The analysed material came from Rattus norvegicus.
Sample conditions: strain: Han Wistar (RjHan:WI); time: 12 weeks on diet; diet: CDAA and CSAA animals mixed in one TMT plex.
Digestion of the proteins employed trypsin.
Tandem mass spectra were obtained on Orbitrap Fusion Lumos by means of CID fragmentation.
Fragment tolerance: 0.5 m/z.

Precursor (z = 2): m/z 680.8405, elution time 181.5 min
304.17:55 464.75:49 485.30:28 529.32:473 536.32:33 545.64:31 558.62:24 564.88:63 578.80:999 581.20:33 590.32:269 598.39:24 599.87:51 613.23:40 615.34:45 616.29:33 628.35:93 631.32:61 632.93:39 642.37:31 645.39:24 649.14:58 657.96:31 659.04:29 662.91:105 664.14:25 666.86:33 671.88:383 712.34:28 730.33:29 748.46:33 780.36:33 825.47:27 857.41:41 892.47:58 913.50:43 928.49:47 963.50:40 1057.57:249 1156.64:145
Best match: [TMT6plex]-LC[Carbamidomethyl]QPEAEVW
Certainty: very high, 99%
Mods: a TMT 6/10/11-plex tag on the N-terminus and carbamidomethylation on C2
Precursor error: -2.3 ppm
Cleavages seen: 5 of 8
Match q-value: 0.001
Cleavage: one end was not made by the enzyme
Order not shown by the fragments: L1-Q3, P4-E5
Fragment matches:
304.17: y2
730.33: y6
631.32: b3
857.41: b5
928.49: b6
1057.57: b7
1156.64: b8
615.34: y5-H2O
712.34: y6-H2O
485.30: b2-H2O
671.88: precursor-H2O(2+)